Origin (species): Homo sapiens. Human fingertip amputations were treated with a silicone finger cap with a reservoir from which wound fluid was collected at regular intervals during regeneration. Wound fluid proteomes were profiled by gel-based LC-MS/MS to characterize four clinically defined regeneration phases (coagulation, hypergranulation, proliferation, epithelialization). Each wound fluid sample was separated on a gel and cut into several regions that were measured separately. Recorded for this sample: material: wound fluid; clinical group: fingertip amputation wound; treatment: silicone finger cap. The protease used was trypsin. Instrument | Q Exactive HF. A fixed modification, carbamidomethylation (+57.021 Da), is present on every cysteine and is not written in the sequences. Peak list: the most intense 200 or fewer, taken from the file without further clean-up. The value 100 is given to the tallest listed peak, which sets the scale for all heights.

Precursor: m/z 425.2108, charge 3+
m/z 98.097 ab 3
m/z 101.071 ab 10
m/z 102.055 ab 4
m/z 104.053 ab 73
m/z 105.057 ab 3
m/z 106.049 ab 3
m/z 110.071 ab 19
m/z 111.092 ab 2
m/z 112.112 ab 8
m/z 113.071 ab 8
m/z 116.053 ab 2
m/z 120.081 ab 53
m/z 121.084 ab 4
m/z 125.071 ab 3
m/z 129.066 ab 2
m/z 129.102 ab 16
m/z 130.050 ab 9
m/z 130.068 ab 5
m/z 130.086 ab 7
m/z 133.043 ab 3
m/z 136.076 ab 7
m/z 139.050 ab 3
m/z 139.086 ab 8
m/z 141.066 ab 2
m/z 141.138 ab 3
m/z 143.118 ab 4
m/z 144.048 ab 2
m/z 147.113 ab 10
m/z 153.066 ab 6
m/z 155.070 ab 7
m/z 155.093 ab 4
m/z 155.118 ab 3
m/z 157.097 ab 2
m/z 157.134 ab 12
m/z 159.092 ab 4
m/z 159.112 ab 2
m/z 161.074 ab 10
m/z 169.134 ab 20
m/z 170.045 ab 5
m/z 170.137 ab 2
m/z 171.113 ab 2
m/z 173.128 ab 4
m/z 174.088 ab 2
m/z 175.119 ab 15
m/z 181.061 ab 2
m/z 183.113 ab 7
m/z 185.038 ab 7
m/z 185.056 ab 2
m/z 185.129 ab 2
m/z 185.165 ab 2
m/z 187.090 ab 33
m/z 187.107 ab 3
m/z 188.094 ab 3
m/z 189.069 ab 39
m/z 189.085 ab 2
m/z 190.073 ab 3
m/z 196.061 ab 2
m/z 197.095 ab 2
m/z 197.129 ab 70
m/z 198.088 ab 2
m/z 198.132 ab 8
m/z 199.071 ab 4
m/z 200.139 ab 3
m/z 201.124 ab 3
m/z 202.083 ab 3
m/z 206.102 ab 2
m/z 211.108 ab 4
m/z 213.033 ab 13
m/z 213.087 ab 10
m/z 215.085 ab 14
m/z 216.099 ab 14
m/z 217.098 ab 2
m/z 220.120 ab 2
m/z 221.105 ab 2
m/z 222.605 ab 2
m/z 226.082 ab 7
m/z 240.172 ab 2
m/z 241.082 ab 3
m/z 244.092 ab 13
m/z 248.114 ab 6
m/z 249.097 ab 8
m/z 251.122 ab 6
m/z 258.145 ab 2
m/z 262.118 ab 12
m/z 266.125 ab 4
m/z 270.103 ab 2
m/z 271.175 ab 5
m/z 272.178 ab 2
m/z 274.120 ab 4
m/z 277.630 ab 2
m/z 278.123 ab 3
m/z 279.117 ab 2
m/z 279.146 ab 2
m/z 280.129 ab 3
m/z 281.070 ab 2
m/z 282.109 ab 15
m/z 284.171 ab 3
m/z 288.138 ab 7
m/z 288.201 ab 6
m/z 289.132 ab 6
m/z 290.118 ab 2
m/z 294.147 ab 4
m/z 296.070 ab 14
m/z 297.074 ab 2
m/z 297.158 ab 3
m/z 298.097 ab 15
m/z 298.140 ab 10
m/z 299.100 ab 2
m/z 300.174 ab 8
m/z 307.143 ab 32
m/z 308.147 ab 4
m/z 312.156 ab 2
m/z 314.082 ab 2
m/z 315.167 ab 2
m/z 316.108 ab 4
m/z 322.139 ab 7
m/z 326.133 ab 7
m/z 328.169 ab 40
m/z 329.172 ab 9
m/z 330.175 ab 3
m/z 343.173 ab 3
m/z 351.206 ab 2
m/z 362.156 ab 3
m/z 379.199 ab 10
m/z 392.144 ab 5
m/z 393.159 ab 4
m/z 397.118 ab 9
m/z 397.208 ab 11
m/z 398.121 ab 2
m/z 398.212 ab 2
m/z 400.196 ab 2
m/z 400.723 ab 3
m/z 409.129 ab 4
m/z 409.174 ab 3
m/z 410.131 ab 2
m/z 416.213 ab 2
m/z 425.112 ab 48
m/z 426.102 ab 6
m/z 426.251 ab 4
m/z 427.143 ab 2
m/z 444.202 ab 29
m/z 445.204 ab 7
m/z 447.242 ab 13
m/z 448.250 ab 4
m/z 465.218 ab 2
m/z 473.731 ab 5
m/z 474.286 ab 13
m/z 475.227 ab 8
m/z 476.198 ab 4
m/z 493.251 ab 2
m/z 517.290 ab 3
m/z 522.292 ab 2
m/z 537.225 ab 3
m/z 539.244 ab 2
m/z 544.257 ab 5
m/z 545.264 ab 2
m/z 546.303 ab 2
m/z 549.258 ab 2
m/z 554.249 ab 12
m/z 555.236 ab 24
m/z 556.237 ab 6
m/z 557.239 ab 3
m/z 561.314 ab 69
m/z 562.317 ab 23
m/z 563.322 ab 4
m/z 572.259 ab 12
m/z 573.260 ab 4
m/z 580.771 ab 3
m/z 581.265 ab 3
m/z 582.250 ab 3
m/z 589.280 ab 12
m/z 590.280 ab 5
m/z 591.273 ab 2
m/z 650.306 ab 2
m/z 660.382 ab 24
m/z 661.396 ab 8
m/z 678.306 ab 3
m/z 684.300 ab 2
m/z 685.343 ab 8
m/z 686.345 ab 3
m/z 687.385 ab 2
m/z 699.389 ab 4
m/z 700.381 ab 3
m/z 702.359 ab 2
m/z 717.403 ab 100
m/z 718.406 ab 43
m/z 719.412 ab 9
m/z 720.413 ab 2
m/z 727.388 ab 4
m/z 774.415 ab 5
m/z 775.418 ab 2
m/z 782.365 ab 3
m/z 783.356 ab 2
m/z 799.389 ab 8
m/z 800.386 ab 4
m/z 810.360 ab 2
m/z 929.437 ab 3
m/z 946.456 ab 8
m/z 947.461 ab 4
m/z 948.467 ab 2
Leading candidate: (+26.02)-LGMFNIQHCK (good)
Precursor error: -0.1 ppm
Share of listed intensity explained: 37%
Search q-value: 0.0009
Measured neutral mass: 1272.611 Da
Ion assignments: 104.053 is imm. M | 197.129 is b2+ | 120.081 is imm. F | 328.169 is b3+ | 307.143 is y2+ | 444.202 is y3+ | 555.236 is y4-NH3+ | 169.134 is a2+ | 110.071 is imm. H | 129.102 is y1-H2O+ | 589.280 is b5+ | 572.259 is y4+ | 554.249 is y4-H2O+ | 101.071 is imm. Q | 147.113 is y1+ | 329.172 is b3+ isotope | 799.389 is y6+ | 300.174 is a3+ | 112.112 is a1+ | 685.343 is y5+ | 198.132 is b2+ isotope | 946.456 is y7+ | 445.204 is y3+ isotope | 130.086 is y1-NH3+ | 556.237 is y4-NH3+ isotope | 289.132 is y2-H2O+ | 473.731 is y7++ | 590.280 is b5+ isotope | 121.084 is imm. F isotope | 308.147 is y2+ isotope | 947.461 is y7+ isotope | 800.386 is y6+ isotope | 573.260 is y4+ isotope | 393.159 is int(MFN) | 105.057 is imm. M isotope | 686.345 is y5+ isotope | 929.437 is y7-NH3+ | 782.365 is y6-NH3+ | 557.239 is y4-NH3+ 2nd isotope | 330.175 is b3+ 2nd isotope | 278.123 is y4-NH3++ | 343.173 is y5++ | 133.043 is imm. C(cam) | 290.118 is y2-NH3+ | 702.359 is b6+ | 948.467 is y7+ 2nd isotope | 222.605 is y3++ | 465.218 is y7-NH3++ | 170.137 is a2+ isotope | 400.196 is y6++ | 493.251 is int(NIQH)